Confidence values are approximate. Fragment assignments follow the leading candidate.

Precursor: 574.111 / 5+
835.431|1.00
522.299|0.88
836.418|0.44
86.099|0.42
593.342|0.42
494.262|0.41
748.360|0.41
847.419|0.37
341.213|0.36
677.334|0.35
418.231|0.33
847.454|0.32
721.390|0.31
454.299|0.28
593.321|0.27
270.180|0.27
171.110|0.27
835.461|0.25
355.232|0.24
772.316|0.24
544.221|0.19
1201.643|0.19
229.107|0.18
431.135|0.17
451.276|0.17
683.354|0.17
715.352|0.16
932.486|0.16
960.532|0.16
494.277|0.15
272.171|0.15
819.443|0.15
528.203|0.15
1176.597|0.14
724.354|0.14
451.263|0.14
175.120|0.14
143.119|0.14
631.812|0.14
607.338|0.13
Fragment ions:
175.120 → y1 +R
451.263 → y3 +LY
522.299 → y4 +A
593.342 → y5 +A
721.390 → y6 +Q
835.431 → y7 +N
418.231 → y7++
171.110 → b2 +VA
270.180 → b3 +V
341.213 → b4 +A
454.299 → b5 +I
1201.643 → b12
143.119 → a2
355.232 → AVAI internal
593.321 → PPDAVL internal
677.334 → PNRPPD internal
86.099 → imm L/I
First choice: VAVAIPNRPPDAVLTDTTSLNQAALYR - strong, 90%
PTMs: none; Molecular formula: C126H208N36O40; Monoisotopic mass: 2865.5349 Da; Matched intensity: 55%; Bond coverage: 11 of 26; Source protein: Peroxisomal multifunctional enzyme type 2 (HSD17B4, P51659); Location: 480-506; Order not fixed by the main ion series: V1-A2, P6-A12, V13-L20, L25-Y26

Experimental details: The sample analysed here came from Homo sapiens. Sample conditions: material: induced pluripotent stem cells; strain: 32R1-P32. Enzymatic digestion was performed using trypsin. The peptides were measured on TripleTOF 5600.